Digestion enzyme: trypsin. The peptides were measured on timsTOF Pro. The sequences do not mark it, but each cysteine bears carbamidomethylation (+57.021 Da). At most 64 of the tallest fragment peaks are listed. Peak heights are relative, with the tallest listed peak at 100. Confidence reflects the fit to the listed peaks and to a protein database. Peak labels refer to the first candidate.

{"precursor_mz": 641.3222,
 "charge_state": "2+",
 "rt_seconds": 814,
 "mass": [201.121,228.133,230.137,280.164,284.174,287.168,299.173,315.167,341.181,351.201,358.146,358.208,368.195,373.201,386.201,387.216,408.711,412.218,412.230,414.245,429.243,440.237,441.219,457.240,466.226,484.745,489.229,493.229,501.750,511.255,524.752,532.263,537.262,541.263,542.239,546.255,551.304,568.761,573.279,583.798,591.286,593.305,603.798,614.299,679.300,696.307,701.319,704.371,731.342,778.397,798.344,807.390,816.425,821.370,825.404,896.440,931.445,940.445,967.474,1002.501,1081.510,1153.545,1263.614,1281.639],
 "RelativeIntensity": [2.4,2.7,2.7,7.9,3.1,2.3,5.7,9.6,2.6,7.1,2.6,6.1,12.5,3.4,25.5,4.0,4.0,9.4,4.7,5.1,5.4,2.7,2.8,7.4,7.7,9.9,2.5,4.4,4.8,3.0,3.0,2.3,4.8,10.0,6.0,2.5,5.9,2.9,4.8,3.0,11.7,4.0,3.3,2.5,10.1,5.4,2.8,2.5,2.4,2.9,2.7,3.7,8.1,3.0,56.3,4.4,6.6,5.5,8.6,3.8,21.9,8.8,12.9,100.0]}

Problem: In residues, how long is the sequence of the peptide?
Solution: It contains 12 residues.

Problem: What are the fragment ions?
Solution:
284.174,y2 +HK
591.286,y5 +SGY
825.404,y7 +PH
896.440,y8 +A
967.474,y9 +A
1081.510,y10 +N
541.263,y10++
201.121,b2 +SL
315.167,b3 +N
386.201,b4 +A
457.240,b5 +A
778.397,b8 +PHS
573.279,y5-H2O
807.390,y7-H2O
532.263,y10-H2O++
368.195,b4-H2O
537.262,b6-NH3
287.168,a3
358.208,a4
429.243,a5
1281.639,p
299.173,internal-LNA
542.239,internal-PHSGY
679.300,internal-PHSGYH

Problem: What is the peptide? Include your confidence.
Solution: SLNAAPHSGYHK (very high)